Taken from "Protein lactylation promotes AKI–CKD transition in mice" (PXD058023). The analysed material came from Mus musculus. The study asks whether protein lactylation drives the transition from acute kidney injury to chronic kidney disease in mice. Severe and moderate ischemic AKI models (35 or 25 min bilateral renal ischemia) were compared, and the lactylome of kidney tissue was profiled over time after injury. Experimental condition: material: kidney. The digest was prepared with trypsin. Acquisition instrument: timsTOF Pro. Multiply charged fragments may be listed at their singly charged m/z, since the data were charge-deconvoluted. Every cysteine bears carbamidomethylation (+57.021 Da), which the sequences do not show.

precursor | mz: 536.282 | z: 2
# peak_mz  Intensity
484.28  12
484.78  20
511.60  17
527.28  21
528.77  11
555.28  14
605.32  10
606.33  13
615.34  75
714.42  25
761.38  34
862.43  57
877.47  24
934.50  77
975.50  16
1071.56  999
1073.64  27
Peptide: HGYVPK(hib)ER
Match confidence: strong, 85%
Modified residues: hydroxyisobutyrylation on K6
Formula: C48H74N14O14
Calculated mass: 1070.5509 Da
Explained intensity: 84%
Measured neutral mass: 1070.549 Da
Annotated peaks:
mz,ion
527.28,p-18^2+
615.34,y4
714.42,y5
877.47,y6
934.50,y7
1071.56,p